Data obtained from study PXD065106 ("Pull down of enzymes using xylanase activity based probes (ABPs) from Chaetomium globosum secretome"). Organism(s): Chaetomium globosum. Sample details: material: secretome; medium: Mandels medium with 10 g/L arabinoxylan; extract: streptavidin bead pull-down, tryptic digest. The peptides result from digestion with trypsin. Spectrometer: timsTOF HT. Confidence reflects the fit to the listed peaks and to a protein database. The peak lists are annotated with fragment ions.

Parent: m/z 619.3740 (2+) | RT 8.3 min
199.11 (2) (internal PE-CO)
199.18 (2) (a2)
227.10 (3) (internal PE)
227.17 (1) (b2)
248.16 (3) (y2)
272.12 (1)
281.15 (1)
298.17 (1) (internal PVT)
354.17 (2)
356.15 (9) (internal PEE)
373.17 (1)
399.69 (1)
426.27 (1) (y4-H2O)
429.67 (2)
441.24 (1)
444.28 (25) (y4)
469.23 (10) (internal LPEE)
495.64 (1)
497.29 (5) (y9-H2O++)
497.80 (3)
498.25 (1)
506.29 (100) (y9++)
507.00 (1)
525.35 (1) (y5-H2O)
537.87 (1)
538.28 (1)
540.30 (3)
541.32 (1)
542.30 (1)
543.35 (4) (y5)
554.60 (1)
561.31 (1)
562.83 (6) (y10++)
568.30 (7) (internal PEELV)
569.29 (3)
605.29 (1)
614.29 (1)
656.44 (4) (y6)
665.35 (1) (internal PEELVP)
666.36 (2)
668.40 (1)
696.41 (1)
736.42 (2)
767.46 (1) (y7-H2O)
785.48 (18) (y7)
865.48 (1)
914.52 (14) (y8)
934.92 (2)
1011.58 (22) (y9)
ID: ILPEELVPVTK
Reliability: confident
Alternative assignments: -
PTMs: none; Elemental formula: C58H100N12O17; Precursor mass error: +0.4 ppm; Backbone bonds with an ion: 8 of 10; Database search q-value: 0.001; Organism: Chaetomium globosum; Observed mass: 1236.733 Da; Residues whose order the peaks leave open: P8-V9, T10-K11